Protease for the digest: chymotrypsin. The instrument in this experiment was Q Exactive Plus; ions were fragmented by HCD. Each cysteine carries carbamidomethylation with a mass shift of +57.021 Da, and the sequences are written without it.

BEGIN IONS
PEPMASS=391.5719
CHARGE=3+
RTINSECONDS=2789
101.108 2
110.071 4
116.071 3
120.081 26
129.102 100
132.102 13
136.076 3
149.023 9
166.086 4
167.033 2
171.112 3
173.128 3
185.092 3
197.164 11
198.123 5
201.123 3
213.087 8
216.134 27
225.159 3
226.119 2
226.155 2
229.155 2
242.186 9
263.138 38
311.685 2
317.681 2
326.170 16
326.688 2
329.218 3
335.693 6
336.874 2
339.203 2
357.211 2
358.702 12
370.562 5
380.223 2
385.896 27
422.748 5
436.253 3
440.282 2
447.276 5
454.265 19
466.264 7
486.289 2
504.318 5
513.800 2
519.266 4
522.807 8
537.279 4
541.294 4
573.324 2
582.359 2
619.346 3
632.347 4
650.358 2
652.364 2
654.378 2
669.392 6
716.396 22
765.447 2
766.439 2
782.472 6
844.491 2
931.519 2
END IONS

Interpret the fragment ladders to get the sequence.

The precursor is at m/z 391.5719, its charge is 3+, and its neutral mass is 1171.694 Da.

The y series goes from the C-terminus, and its starting value is water plus a proton (19.018):
y1 166.086: +147.068 = F
y2 263.138: +97.052 = P
y4 504.318: +241.180 = tentatively K + L/I, order unknown
y5 619.346: +115.028 = D
y6 716.396: +97.050 = P
y7 844.491: +128.095 = K
y8 931.519: +87.028 = S
Remaining mass between the last y ion and MH+: 241.18 = tentatively K + L/I, order unknown

b ions, from the N-terminus, starting at a proton (1.007):
b2 242.186: +241.179 = tentatively K + L/I, order unknown
b3 329.218: +87.032 = S
b? 669.392: +340.174 = unidentified residues
b? 782.472: +113.080 = L/I
From: last b ion; to: whole peptide (MH+ - H2O); difference: 372.22 = unidentified residues

Joining the ladders at b 782.472 and y 263.138: 128.10 = K

That gives {241.179}SKPDLKPF; these steps do not settle the rest. L is written for L/I.

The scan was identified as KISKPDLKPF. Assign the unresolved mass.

241.179: KI, 241.179 by calculation
Its calculated mass is 1171.696 Da, and the precursor gives 1171.694.

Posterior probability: 0.99
Identified fragments: 166.09 (y1) | 263.14 (y2) | 504.32 (y4) | 619.35 (y5) | 716.40 (y6) | 358.70 (y6^2) | 844.49 (y7) | 422.75 (y7^2) | 931.52 (y8) | 466.26 (y8^2) | 522.81 (y9^2) | 242.19 (b2) | 329.22 (b3) | 669.39 (b6) | 782.47 (b7) | 513.80 (y9-H2O^2) | 225.16 (b2-NH3) | 440.28 (b4-NH3) | 652.36 (b6-NH3) | 326.69 (b6-NH3^2) | 765.45 (b7-NH3) | 447.28 (b8-NH3^2) | 101.11 (a1) | 385.90 (parent-NH3^3) | 173.13 (int. IS-CO) | 185.09 (int. PD-CO) | 198.12 (int. SK-H2O) | 201.12 (int. IS) | 213.09 (int. PD) | 216.13 (int. SK) | 226.16 (int. KP) | 326.17 (int. PDL) | 357.21 (int. DLK) | 454.27 (int. KPDL) | 120.08 (F immonium)